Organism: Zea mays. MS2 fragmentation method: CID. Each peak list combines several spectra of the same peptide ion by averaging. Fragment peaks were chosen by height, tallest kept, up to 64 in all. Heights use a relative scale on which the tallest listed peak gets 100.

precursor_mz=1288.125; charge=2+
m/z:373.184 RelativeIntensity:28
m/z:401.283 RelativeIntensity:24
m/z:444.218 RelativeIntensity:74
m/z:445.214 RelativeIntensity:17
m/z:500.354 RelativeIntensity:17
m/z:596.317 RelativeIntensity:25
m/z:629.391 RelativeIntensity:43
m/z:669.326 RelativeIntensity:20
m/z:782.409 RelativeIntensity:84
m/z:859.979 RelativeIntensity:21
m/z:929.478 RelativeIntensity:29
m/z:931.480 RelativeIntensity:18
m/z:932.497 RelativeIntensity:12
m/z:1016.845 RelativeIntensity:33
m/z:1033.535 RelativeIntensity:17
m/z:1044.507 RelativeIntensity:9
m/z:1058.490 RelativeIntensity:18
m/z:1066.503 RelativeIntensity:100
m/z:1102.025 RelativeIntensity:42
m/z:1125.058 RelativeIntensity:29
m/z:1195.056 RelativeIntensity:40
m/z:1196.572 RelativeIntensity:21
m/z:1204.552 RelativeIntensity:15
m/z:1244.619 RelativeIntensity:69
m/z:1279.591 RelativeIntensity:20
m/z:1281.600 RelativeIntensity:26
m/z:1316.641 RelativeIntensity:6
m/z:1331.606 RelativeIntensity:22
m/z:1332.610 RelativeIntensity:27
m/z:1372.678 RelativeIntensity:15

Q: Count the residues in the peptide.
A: Its length is 23 residues.

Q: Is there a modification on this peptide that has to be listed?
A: Yes, report carbamidomethylation on C10.

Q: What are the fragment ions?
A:
- y3 +LLR, 401.28
- y4 +V, 500.35
- y5 +E, 629.39
- y8 +GNM, 931.48
- y11 +PDT, 1244.62
- y13 +GA, 1372.68
- y19++, 1066.50
- y20++ +A, 1102.03
- y21++ +W, 1195.06
- b3 +SVW, 373.18
- b4 +A, 444.22
- b6 +PQ, 669.33
- b7 +I, 782.41
- b8 +F, 929.48
- b12, 1331.61
- precursor-NH3++, 1279.59
- b4 isotope, 445.21
- y8 isotope, 932.50
- b12 isotope, 1332.61

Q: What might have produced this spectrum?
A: SVWAPQIFNC[Carbamidomethyl]GAPDTGNMEVLLR (prob. 0.99)